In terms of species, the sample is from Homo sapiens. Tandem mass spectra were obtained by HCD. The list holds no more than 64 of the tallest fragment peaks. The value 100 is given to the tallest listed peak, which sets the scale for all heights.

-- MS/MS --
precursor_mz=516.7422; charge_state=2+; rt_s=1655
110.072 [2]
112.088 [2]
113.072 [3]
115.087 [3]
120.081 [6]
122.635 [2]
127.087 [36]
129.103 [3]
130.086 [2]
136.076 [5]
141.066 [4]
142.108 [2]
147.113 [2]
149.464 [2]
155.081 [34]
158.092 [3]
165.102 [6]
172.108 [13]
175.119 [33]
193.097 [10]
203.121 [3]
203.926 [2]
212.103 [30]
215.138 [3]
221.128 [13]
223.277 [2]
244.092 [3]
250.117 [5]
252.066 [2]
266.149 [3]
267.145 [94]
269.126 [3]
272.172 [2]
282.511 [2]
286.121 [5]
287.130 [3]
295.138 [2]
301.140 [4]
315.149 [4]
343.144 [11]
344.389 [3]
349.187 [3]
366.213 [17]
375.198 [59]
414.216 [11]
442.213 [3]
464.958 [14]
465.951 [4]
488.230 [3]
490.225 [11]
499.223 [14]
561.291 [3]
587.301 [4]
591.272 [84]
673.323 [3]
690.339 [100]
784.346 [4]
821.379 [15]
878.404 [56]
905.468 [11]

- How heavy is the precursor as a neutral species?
  (m/z − 1.00728) × 2 = 1031.470 Da.

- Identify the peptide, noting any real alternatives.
  GPGMVTDAER 99%

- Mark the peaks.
  112.088	Imm-R-NH3
127.087	a2
155.081	b2
158.092	y1-NH3
175.119	y1
212.103	b3
286.121	internal-PGM
315.149	a4
343.144	b4
375.198	y3
414.216	a5
442.213	b5
488.230	y9^2
490.225	y4
591.272	y5
690.339	y6
821.379	y7
878.404	y8

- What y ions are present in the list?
  y1, y3, y4, y5, y6, y7, y8 and y9.

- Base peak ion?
  Ion y6 is the peak at m/z 690.339: the last 6 residues (VTDAER), charge 1+.